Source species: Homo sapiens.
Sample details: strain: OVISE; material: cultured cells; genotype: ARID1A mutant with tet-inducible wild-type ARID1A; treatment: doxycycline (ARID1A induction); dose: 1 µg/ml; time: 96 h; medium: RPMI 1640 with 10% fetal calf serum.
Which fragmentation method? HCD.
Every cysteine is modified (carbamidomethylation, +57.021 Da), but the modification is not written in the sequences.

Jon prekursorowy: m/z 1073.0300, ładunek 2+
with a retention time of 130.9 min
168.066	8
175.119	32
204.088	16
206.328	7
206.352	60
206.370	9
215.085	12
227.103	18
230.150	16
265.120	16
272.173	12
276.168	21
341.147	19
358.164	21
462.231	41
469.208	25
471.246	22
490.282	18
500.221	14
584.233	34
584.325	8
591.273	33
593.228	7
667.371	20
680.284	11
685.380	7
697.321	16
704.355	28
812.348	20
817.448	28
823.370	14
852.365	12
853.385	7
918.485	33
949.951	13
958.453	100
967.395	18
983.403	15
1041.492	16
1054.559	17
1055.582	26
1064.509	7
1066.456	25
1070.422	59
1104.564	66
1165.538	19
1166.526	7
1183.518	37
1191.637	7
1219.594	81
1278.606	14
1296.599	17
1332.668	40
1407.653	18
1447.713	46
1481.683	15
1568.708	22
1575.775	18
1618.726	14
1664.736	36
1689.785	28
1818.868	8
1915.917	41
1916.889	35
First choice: TKPENQDIDWTLLEGETR
Conf.: 99%
Modified residues: none
Elemental formula: C92H145N25O34
Mass error: +3.2 ppm
Backbone bonds with an ion: 15 of 17
Precursor neutral mass: 2144.045 Da
Order taken from the database: T1-K2, G15-E16
Explained peaks:
168.066	8 [unknown]
175.119	32 [y1]
204.088	16 [unknown]
206.328	7 [unknown]
206.352	60 [unknown]
206.370	9 [unknown]
215.085	12 [unknown]
227.103	18 [int PE]
230.150	16 [b2]
265.120	16 [unknown]
272.173	12 [unknown]
276.168	21 [y2]
341.147	19 [int PEN]
358.164	21 [unknown]
462.231	41 [y4]
469.208	25 [int PENQ]
471.246	22 [unknown]
490.282	18 [unknown]
500.221	14 [unknown]
584.233	34 [int PENQD]
584.325	8 [unknown]
591.273	33 [y5]
593.228	7 [unknown]
667.371	20 [unknown]
680.284	11 [unknown]
685.380	7 [unknown]
697.321	16 [unknown]
704.355	28 [y6]
812.348	20 [unknown]
817.448	28 [y7]
823.370	14 [unknown]
852.365	12 [unknown]
853.385	7 [unknown]
918.485	33 [y8]
949.951	13 [y16-NH3²⁺]
958.453	100 [y16²⁺]
967.395	18 [unknown]
983.403	15 [unknown]
1041.492	16 [b9]
1054.559	17 [unknown]
1055.582	26 [unknown]
1064.509	7 [precursor-NH3²⁺]
1066.456	25 [unknown]
1070.422	59 [unknown]
1104.564	66 [y9]
1165.538	19 [unknown]
1166.526	7 [unknown]
1183.518	37 [unknown]
1191.637	7 [unknown]
1219.594	81 [y10]
1278.606	14 [unknown]
1296.599	17 [unknown]
1332.668	40 [y11]
1407.653	18 [unknown]
1447.713	46 [y12]
1481.683	15 [unknown]
1568.708	22 [unknown]
1575.775	18 [y13]
1618.726	14 [unknown]
1664.736	36 [unknown]
1689.785	28 [y14]
1818.868	8 [y15]
1915.917	41 [y16]
1916.889	35 [unknown]